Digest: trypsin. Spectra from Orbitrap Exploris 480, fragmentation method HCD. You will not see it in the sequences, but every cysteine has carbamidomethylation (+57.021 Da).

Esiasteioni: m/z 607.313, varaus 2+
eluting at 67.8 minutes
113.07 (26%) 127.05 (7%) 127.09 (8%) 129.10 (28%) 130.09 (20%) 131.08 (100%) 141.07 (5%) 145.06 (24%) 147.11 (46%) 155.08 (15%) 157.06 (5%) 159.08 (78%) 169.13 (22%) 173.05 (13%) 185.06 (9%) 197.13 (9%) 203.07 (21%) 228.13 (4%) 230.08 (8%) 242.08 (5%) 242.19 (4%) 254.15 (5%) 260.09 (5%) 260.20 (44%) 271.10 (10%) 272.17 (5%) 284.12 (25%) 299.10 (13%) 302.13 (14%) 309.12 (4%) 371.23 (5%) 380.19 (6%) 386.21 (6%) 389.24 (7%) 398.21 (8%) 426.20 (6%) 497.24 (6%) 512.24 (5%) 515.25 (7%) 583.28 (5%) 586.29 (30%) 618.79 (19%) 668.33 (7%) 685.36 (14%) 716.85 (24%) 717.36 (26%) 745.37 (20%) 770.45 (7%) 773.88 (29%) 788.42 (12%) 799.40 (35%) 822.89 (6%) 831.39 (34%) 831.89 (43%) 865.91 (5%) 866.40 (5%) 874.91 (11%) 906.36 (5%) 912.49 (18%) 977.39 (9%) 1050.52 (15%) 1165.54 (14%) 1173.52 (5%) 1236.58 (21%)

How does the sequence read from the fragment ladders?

With m/z 607.313 and charge 2+, the precursor has a neutral mass of 1212.611 Da.

The y series is read from the C-terminus and starts from water plus a proton (19.018):
y2 272.17: +253.15 = a gap, perhaps P + R
y3 386.21: +114.04 = N
y4 515.25: +129.04 = E
y5 586.29: +71.04 = A
y6 685.36: +99.07 = V
y7 799.40: +114.04 = N
y8 912.49: +113.09 = L/I
Mass difference, last y ion to MH+: 301.13 = an unresolved gap

b ladder as read from the N-terminus, with a proton (1.007) as the base:
b2 203.07: +202.06 = a gap, perhaps A + M, or D + S
b3 302.13: +99.06 = V

Together the steps give [gap 202.06]VLNVAEN[gap 253.15], with each open stretch written as its mass. L is written for L/I.

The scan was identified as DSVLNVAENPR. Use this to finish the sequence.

The gap of 202.06 is DS, calculated 202.059.
The gap of 253.15 is PR, calculated 253.154.
Calculated mass 1212.610 Da; observed 1212.611 Da.

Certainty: high, 99%
Peak annotations: y_2 = 272.17 | y_3 = 386.21 | y_4 = 515.25 | y_5 = 586.29 | y_6 = 685.36 | y_7 = 799.40 | y_8 = 912.49 | b_2 = 203.07 | b_3 = 302.13 | y_6-NH3 = 668.33 | b_2-H2O = 185.06 | b_3-H2O = 284.12 | b_5-NH3 = 512.24